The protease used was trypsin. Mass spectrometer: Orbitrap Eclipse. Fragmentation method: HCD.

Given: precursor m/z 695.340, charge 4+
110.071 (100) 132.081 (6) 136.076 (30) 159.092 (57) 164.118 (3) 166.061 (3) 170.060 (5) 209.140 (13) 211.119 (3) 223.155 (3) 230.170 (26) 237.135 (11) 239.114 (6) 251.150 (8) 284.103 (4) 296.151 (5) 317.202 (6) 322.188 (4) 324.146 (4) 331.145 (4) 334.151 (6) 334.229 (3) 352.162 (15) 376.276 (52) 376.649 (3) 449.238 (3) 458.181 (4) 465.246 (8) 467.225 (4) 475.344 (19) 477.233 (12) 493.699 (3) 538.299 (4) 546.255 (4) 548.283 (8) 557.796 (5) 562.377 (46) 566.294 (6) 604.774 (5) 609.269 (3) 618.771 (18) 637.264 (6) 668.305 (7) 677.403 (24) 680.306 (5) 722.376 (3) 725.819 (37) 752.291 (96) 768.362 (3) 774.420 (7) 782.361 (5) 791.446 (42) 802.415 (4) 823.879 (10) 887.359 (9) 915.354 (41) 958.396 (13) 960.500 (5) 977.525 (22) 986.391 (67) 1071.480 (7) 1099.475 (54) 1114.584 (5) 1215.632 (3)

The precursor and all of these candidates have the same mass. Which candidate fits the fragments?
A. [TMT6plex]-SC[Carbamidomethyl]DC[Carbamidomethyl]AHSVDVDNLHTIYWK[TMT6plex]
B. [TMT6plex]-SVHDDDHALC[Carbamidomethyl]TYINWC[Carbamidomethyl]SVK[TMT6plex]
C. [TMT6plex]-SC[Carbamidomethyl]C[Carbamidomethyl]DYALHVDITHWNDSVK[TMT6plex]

C = [TMT6plex]-SC[Carbamidomethyl]C[Carbamidomethyl]DYALHVDITHWNDSVK[TMT6plex]. b and y ions matched in the spectrum: 4 for A, 4 for B and 21 for C.

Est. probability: 99%
Peak assignments: 110.071 = imm H, 136.076 = imm Y, 159.092 = imm W, 209.140 = int(HV-CO), 211.119 = int(TH-CO), 223.155 = int(LH-CO), 230.170 = intact tag, 237.135 = int(HV), 239.114 = int(TH), 251.150 = int(LH), 296.151 = int(HW-CO), 317.202 = b1, 322.188 = int(ALH), 324.146 = int(HW), 352.162 = int(HVD), 376.276 = y1, 449.238 = a2, 465.246 = int(LHVD), 467.225 = int(DITH), 475.344 = y2, 477.233 = b2, 557.796 = y7^2+, 562.377 = y3, 609.269 = a3, 618.771 = b8^2+, 637.264 = b3, 668.305 = b9^2+, 677.403 = y4, 722.376 = y10^2+, 725.819 = b10^2+, 752.291 = b4, 774.420 = y5-NH3, 782.361 = b11^2+, 791.446 = y5, 823.879 = b12-H2O^2+, 887.359 = a5, 915.354 = b5, 958.396 = a6, 960.500 = y6-NH3, 977.525 = y6, 986.391 = b6, 1071.480 = a7, 1099.475 = b7, 1114.584 = y7, 1215.632 = y8